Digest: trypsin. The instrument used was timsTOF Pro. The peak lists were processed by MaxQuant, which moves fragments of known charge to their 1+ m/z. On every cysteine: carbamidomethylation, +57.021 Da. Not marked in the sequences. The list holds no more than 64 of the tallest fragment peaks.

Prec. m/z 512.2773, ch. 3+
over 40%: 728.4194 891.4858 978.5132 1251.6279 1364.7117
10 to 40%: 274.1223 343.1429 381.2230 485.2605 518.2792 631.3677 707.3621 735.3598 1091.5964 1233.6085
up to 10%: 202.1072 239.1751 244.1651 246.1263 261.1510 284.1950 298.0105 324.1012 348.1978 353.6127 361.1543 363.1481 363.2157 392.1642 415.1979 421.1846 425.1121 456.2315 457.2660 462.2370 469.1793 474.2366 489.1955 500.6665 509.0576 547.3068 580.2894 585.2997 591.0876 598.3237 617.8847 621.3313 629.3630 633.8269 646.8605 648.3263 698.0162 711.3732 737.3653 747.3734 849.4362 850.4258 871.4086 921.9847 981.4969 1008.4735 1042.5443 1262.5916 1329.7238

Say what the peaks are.
244.1651 y2
381.2230 y3
518.2792 y4
631.3677 y5
728.4194 y6
891.4858 y7
978.5132 y8
1091.5964 y9
1251.6279 y10
1364.7117 y11
284.1950 b3
363.2157 y3-H2O
1233.6085 y10-H2O
246.1263 internal IC-CO
274.1223 internal IC
343.1429 internal CIS-H2O
361.1543 internal CIS
474.2366 internal ICIS
485.2605 internal PLHH

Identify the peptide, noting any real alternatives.
GLICISYPLHHPK, probability 99%

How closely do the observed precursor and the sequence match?
The theoretical value, m/z 512.2781, yields a relative error of -1.6 ppm.

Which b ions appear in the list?
b3.